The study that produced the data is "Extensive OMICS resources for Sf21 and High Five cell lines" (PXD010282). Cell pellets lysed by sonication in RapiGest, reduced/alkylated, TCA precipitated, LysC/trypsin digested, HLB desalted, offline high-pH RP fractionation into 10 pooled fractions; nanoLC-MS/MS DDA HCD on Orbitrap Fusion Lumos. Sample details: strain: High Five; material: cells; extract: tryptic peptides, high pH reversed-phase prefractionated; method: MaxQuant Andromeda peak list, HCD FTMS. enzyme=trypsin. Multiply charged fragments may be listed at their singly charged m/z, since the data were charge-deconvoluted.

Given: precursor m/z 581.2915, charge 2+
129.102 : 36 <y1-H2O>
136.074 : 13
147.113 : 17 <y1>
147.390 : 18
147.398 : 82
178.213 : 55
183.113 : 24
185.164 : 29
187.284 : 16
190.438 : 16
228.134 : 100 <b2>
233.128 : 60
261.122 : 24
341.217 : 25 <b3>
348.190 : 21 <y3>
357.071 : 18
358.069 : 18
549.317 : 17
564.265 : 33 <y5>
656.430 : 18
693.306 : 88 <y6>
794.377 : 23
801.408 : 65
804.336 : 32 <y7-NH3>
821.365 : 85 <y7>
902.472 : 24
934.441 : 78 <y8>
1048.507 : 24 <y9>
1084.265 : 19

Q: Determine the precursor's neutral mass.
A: Take the m/z, subtract 1.00728, multiply what remains by 2, and you get 1160.568 Da.

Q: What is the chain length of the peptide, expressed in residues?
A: Number of residues: 10.

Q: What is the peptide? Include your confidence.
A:
1. LNLQESESNK | confident

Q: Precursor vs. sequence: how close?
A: The deviation from the calculated m/z of 581.2909 is +1.0 ppm.

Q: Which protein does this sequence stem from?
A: RNA polymerase-associated protein CTR9 homolog (LOC118276253, A0A9R0DES7, Spodoptera frugiperda), residues 240 to 249 (shared; other genes: 2).